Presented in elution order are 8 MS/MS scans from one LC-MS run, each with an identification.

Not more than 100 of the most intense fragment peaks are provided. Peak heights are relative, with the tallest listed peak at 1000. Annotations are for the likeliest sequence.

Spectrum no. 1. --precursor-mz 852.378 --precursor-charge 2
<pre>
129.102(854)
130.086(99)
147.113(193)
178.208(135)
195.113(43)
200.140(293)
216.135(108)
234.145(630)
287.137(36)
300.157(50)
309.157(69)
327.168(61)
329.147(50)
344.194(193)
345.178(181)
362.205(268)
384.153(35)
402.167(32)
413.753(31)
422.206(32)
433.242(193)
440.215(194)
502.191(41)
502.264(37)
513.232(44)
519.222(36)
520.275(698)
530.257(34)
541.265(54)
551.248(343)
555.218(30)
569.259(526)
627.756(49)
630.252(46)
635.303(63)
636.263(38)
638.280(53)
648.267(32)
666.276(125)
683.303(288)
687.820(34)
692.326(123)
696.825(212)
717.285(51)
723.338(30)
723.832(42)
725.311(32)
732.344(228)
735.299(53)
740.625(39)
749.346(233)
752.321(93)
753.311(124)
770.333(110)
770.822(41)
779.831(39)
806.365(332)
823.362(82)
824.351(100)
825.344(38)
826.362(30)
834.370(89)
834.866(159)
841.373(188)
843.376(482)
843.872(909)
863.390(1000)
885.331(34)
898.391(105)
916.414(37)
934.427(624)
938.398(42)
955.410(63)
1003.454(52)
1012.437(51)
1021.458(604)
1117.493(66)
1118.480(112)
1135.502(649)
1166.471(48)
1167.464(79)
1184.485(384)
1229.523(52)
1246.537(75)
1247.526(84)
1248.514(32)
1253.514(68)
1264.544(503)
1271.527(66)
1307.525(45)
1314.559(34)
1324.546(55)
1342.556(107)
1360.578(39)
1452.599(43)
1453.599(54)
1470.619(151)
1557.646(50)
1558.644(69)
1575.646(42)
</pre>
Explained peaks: y1-H2O (129.102), y1-NH3 (130.086), y1 (147.113), int. AK (200.140), y2-H2O (216.135), y2 (234.145), int. SAQ (287.137), y3-H2O (344.194), y3-NH3 (345.178), y3 (362.205), int. ENSA (402.167), b4-H2O (422.206), y4 (433.242), b4 (440.215), y5-H2O (502.264), y5 (520.275), a5 (541.265), b5-H2O (551.248), b5 (569.259), b14-NH3++ (627.756), y6 (635.303), b14++ (636.263), b6-NH3 (666.276), b6 (683.303), y15-H2O++ (687.820), y7 (692.326), y15++ (696.825), y16-H2O++ (723.338), y16-NH3++ (723.832), y16++ (732.344), y8 (749.346), b7-H2O (752.321), b7-NH3 (753.311), b7 (770.333), b17-NH3++ (770.822), y9 (806.365), b8-H2O (823.362), b8-NH3 (824.351), b8 (841.373), p-H2O++ (843.376), p-NH3++ (843.872), y10 (863.390), b9 (898.391), y11-H2O (916.414), y11 (934.427), b10 (955.410), y12-H2O (1003.454), b11 (1012.437), y12 (1021.458), y13-H2O (1117.493), y13-NH3 (1118.480), y13 (1135.502), b13-H2O (1166.471), b13-NH3 (1167.464), b13 (1184.485), y14-H2O (1246.537), y14-NH3 (1247.526), b14-H2O (1253.514), y14 (1264.544), b14 (1271.527), a15 (1314.559), b15-H2O (1324.546), b15 (1342.556), b16-H2O (1452.599), b16-NH3 (1453.599), b16 (1470.619), b17 (1557.646), b17 isotope (1558.644)
Best match: [-17.0265]-QEAKENSAGGGGDSAQSK, probability 99%

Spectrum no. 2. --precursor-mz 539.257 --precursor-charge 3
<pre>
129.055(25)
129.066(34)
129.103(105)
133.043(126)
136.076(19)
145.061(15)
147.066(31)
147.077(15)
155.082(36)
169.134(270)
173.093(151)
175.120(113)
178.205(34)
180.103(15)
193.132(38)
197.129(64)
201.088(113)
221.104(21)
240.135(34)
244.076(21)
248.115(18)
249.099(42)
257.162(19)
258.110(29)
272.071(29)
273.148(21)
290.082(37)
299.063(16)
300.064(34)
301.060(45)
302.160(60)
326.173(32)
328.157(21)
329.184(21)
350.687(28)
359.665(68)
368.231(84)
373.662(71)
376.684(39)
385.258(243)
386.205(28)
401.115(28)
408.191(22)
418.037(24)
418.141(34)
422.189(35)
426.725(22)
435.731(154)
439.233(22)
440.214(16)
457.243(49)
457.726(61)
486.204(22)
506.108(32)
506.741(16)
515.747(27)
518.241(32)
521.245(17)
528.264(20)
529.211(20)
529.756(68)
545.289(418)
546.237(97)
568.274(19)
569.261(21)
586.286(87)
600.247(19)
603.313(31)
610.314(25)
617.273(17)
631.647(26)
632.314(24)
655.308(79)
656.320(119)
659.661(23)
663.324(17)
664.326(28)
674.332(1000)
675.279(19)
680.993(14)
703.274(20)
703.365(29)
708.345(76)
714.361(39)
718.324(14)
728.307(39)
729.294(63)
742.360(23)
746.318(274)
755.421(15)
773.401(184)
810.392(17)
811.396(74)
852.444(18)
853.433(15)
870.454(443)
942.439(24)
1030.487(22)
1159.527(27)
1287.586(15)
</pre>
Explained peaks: imm(C(cam)) (133.043), int. PV-CO (169.134), a2 (173.093), y1 (175.120), y3++ (193.132), int. PV (197.129), b2 (201.088), int. KQ (257.162), int. QE (258.110), int. EC[+57.0215]-H2O (272.071), y4++ (273.148), int. EC[+57.0215] (290.082), int. PVE (326.173), b3 (329.184), y3-NH3 (368.231), b6++ (373.662), y3 (385.258), int. EKQ (386.205), int. QEC[+57.0215] (418.141), b7++ (422.189), y7-H2O++ (426.725), y7++ (435.731), b4-H2O (439.233), b4-NH3 (440.214), b4 (457.243), int. EC[+57.0215]PV (486.204), y8-H2O++ (506.741), y8++ (515.747), y4-NH3 (528.264), y4 (545.289), int. KQEC[+57.0215] (546.237), b5-H2O (568.274), b5-NH3 (569.261), b5 (586.286), y5-H2O (656.320), y5 (674.332), y11++ (708.345), a6 (718.324), b6-H2O (728.307), b6-NH3 (729.294), b6 (746.318), y6 (773.401), y7-H2O (852.444), y7-NH3 (853.433), y7 (870.454), b8 (942.439), y8 (1030.487), y9 (1159.527), y10 (1287.586)
Best match: AEKQEC[+57.0215]PVEC[+57.0215]PLR, probability 99%

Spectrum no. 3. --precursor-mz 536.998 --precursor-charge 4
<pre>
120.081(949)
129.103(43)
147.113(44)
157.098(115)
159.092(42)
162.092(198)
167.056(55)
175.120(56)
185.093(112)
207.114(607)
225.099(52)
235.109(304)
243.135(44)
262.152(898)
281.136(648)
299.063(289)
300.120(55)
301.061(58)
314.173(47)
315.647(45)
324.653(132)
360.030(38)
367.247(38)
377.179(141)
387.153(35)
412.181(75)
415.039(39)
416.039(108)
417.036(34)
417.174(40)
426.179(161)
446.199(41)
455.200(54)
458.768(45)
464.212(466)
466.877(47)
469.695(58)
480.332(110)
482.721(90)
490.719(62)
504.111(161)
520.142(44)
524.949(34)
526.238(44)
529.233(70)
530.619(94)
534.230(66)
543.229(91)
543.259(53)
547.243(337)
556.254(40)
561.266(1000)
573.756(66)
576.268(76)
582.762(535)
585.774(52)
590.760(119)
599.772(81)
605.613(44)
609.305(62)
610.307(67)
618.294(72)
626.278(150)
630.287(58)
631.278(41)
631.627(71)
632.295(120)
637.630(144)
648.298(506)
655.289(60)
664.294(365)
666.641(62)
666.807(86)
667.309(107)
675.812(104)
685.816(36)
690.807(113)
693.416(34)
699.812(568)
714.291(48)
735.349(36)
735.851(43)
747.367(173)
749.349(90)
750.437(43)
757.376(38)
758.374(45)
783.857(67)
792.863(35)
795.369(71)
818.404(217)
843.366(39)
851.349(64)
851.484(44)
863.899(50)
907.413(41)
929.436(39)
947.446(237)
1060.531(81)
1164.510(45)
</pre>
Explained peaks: imm(F) (120.081), int. SP-CO (157.098), y1 (175.120), int. SP (185.093), a2 (207.114), int. SH (225.099), b2 (235.109), int. LE (243.135), y2 (262.152), y5++ (281.136), int. PSD (300.120), int. LEA (314.173), y6-H2O++ (315.647), y6++ (324.653), y3 (377.179), int. SPSD (387.153), y4-H2O (446.199), y4 (464.212), b13+++ (466.877), b10-H2O++ (534.230), b10++ (543.229), y5-H2O (543.259), b5 (556.254), y5 (561.266), y16+++ (576.268), b11++ (599.772), y6-H2O (630.287), y18+++ (637.630), y6 (648.298), b12-H2O++ (655.289), b12++ (664.294), y19+++ (666.641), b13-H2O++ (690.807), b13++ (699.812), y7 (747.367), b14++ (749.349), b15-H2O++ (783.857), b15++ (792.863), y15++ (795.369), y8 (818.404), y16++ (863.899), y17++ (907.413), y9-H2O (929.436), y9 (947.446), y10 (1060.531)
Best match: FSPSHSSMSHLEAVSPSDSR, probability 99%

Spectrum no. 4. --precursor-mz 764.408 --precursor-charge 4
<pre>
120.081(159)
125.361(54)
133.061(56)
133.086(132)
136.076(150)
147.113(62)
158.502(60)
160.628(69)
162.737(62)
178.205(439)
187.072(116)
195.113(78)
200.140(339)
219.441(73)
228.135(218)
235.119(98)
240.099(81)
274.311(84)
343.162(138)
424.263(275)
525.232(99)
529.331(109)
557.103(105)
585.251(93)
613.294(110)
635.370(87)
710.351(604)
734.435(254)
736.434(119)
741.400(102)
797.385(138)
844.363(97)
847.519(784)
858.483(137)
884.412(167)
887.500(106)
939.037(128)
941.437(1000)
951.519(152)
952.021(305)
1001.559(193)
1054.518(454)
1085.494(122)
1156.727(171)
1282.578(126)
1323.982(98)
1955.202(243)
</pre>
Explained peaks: imm(Y) (136.076), int. GE (187.072), int. VQ-CO (200.140), int. VQ (228.135), b7++ (424.263), b9++ (529.331), y5 (613.294), b5 (635.370), y6 (710.351), b6 (734.435), y7 (797.385), b7 (847.519), b15++ (858.483), y8 (884.412), y9 (941.437), b17++ (951.519), b17++ isotope (952.021), y10 (1054.518), b10 (1156.727)
Best match: RLHDLVLPLVM[+15.9949]GVQQGEVLGSSPYTSSR, probability 90%

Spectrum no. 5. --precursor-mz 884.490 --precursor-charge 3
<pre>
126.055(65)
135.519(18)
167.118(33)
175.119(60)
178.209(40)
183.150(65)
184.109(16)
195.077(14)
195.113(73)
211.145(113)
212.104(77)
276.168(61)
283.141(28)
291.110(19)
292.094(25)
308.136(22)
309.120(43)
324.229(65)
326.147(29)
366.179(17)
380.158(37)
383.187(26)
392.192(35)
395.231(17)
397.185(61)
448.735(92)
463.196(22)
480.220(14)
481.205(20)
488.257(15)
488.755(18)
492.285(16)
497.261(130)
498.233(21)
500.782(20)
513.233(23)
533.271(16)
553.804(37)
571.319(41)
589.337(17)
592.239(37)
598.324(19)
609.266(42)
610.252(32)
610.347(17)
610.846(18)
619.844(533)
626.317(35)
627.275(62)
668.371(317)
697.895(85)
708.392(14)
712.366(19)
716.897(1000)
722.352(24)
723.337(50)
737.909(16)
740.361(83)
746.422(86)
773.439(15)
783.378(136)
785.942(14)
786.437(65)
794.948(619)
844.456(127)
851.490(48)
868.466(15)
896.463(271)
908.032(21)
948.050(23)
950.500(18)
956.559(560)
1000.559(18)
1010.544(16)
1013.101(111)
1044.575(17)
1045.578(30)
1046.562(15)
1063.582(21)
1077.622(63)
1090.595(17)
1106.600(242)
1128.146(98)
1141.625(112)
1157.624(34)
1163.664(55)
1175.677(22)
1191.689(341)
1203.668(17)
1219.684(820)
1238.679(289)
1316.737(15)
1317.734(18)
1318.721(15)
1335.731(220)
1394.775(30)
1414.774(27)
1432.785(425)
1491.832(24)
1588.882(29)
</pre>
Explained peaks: y1 (175.119), a2 (184.109), b2-NH3 (195.077), b2 (212.104), int. PNA (283.141), b3-H2O (308.136), b3-NH3 (309.120), int. LPL (324.229), b3 (326.147), b4-NH3 (380.158), int. PPSL (395.231), b4 (397.185), b5-H2O (480.220), b5-NH3 (481.205), int. PPPSL (492.285), b5 (498.233), y9++ (500.782), int. PNATE (513.233), int. PPPPSL (589.337), b6-H2O (609.266), b6-NH3 (610.252), int. PNATEL (626.317), b6 (627.275), y13++ (697.895), a7 (712.366), b7-H2O (722.352), b7-NH3 (723.337), y14-NH3++ (737.909), b7 (740.361), y14++ (746.422), y15-H2O++ (785.942), y15-NH3++ (786.437), y15++ (794.948), y16++ (851.490), y17++ (908.032), y18-NH3++ (948.050), b9 (950.500), y18++ (956.559), y9 (1000.559), y19++ (1013.101), b10-H2O (1045.578), b10-NH3 (1046.562), b10 (1063.582), y20++ (1077.622), y21++ (1128.146), y22++ (1163.664), y13 (1394.775), y14 (1491.832), y15 (1588.882)
Best match: NPNATELPLLPPPPSLPTIGAETRR, probability 99%

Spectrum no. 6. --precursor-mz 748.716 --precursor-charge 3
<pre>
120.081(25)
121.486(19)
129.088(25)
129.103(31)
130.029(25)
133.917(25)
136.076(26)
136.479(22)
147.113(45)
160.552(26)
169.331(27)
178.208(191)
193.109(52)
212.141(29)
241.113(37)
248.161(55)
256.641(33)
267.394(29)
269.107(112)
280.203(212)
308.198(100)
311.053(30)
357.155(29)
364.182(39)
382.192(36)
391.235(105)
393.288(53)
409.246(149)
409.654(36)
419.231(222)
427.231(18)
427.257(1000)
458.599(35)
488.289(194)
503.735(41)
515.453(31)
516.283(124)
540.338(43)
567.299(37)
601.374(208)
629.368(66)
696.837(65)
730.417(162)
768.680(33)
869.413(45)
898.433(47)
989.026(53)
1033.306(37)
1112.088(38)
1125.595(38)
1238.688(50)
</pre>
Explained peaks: y1-H2O (129.103), imm(Y) (136.076), y1 (147.113), a2 (241.113), y2 (248.161), b2 (269.107), b3-H2O (364.182), b3 (382.192), b9++ (503.735), b12++ (696.837), b8 (869.413), y10 (1125.595), y11 (1238.688)
Best match: HMIADGMIHLC[+57.0215]IYAVSAITK, probability 90%

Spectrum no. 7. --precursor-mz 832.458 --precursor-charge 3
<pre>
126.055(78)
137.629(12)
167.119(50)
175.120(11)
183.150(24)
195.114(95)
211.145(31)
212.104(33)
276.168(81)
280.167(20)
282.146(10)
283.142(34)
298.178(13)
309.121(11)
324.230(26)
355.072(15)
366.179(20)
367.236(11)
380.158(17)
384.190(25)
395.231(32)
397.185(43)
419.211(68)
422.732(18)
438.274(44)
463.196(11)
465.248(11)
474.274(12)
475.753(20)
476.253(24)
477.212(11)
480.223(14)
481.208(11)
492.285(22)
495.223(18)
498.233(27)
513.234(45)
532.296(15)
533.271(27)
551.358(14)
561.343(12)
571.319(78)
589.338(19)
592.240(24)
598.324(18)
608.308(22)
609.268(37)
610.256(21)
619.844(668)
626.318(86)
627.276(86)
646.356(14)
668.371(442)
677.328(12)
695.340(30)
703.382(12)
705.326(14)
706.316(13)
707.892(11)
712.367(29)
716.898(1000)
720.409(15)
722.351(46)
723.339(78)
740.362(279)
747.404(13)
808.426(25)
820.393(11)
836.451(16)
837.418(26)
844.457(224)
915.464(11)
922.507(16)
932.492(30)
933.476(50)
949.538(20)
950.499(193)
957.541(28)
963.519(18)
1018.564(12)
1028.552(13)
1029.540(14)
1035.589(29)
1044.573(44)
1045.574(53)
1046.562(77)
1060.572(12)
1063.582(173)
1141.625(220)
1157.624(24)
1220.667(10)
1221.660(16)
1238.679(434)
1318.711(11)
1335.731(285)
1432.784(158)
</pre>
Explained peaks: int. PP-CO (167.119), y1 (175.120), int. LP-CO (183.150), int. PP (195.114), int. LP (211.145), b2 (212.104), y2 (276.168), int. PSL-H2O (280.167), int. PPS (282.146), int. PNA (283.142), int. PSL (298.178), b3-NH3 (309.121), int. LPL (324.230), b4-NH3 (380.158), int. PNAT (384.190), int. PPSL (395.231), b4 (397.185), y8++ (422.732), y4 (476.253), b5-H2O (480.223), b5-NH3 (481.208), int. PPPSL (492.285), b5 (498.233), int. PNATE (513.234), y5 (533.271), y11++ (571.319), int. PPPPSL (589.338), b6-H2O (609.268), b6-NH3 (610.256), y12++ (619.844), int. PNATEL (626.318), b6 (627.276), y6 (646.356), y13++ (668.371), y14-H2O++ (707.892), a7 (712.367), y14++ (716.898), b7-H2O (722.351), b7-NH3 (723.339), b7 (740.362), y7 (747.404), b8-NH3 (820.393), b8 (837.418), y8 (844.457), a9 (922.507), b9-H2O (932.492), b9-NH3 (933.476), b9 (950.499), y9 (957.541), a10 (1035.589), y10 (1044.573), b10-H2O (1045.574), b10-NH3 (1046.562), b10 (1063.582), y11 (1141.625), y12-H2O (1220.667), y12-NH3 (1221.660), y12 (1238.679), y13-NH3 (1318.711), y13 (1335.731), y14 (1432.784)
Best match: NPNATELPLLPPPPSLPTIGAETR, probability 99%

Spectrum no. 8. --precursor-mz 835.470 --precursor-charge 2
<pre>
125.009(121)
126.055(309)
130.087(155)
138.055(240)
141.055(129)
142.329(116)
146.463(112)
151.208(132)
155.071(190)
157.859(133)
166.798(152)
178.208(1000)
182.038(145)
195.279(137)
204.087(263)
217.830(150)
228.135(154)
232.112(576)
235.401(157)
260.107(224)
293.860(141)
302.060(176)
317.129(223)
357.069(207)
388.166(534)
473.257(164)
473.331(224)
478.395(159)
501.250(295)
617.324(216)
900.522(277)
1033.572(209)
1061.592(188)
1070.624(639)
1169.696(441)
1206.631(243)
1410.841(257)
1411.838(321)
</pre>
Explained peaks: y1-NH3 (130.087), int. LN (228.135), a2 (232.112), b2 (260.107), b3 (317.129), b4 (388.166), a5 (473.257), b5 (501.250), y5 (617.324), y8 (900.522), y10 (1070.624), y11 (1169.696), y14 (1410.841), y14 isotope (1411.838)
Best match: C[+57.0215]VGALVGLAVLELNNK, probability 90%

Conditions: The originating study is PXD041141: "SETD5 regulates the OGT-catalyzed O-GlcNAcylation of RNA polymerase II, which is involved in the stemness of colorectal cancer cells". Species of origin: Homo sapiens. Experimental condition: material: cells; genotype: overexpression of Flag-tagged SETD5 and OGT; treatment: Thiamet-G (OGA inhibitor); extract: anti-FLAG immunoprecipitation, SETD5 gel band in-gel tryptic digest. Cleavage enzyme: trypsin. Fragmentation was carried out by HCD, with Orbitrap Fusion Lumos as the instrument.